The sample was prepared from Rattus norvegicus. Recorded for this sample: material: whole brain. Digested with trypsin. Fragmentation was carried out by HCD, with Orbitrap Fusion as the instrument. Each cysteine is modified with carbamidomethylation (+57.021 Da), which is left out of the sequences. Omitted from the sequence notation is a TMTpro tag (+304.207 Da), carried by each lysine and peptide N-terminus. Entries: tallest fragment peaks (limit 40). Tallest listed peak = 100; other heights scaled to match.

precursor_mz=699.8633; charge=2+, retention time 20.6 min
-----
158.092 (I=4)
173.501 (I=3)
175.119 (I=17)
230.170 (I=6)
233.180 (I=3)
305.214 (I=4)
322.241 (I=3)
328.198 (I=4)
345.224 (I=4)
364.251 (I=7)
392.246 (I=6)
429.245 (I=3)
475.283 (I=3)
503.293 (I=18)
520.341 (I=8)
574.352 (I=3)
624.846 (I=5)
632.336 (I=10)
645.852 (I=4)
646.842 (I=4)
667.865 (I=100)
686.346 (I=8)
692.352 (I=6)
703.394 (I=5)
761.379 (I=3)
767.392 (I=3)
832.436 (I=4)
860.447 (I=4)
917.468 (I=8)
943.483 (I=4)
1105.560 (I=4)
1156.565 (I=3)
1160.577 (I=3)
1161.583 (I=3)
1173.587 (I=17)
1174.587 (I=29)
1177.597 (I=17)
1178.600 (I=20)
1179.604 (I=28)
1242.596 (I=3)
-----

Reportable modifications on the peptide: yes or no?
Yes. Modification list: oxidation on M2.

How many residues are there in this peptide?
The peptide is 10 residues long.

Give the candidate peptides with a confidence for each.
{"SM[+15.9949]VEEGTGLR": "99%"}

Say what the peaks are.
175.119: y1; 345.224: y3; 503.293: y5; 632.336: y6; 761.379: y7; 860.447: y8; 392.246: b1; 767.392: b4; 158.092: y1-NH3; 328.198: y3-NH3; 429.245: y4-NH3; 943.483: y9-CH4SO; 475.283: b2-CH4SO; 574.352: b3-CH4SO; 703.394: b4-CH4SO; 832.436: b5-CH4SO; 364.251: a1; 667.865: precursor-CH4SO 2+; 305.214: whole tag

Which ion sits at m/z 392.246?
Assignment for m/z 392.246: b1, i.e. the first residue (S), charge 1+.

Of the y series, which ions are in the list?
y1, y3, y5, y6, y7 and y8.